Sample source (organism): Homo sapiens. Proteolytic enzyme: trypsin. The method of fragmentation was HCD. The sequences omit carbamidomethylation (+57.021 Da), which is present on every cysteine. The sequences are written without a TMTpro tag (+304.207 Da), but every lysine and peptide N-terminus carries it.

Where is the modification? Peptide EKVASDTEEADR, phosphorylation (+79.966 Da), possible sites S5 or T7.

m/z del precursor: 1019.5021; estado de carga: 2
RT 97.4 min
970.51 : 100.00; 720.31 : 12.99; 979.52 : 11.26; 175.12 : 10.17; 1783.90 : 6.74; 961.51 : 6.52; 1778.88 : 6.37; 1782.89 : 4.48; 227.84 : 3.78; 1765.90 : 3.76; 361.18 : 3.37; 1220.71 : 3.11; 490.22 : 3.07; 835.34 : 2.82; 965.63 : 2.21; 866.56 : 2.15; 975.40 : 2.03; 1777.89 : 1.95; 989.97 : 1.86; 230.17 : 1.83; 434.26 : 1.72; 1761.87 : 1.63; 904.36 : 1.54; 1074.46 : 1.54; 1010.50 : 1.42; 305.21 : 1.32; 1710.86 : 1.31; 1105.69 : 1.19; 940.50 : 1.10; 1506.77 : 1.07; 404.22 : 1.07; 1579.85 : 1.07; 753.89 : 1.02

The modification is assigned to S5: EKVAS(+79.97)DTEEADR. The ions y(6) at 720.31 and y(7) at 835.34 fit S5 and not T7.

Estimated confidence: almost certain
Peak labels:
  175.12 y(1)
  361.18 y(3)
  490.22 y(4)
  720.31 y(6)
  835.34 y(7)
  434.26 b(1)
  866.56 b(2)
  965.63 b(3)
  904.36 y(8)-H3PO4
  975.40 y(9)-H3PO4
  1074.46 y(10)-H3PO4
  1506.77 y(11)-H3PO4
  753.89 y(11)-H3PO4++
  1105.69 b(5)-H3PO4
  1220.71 b(6)-H3PO4
  1579.85 b(9)-H3PO4
  1765.90 b(11)-H3PO4
  970.51 p-H3PO4++
  1010.50 p-H2O++
  305.21 cleaved tag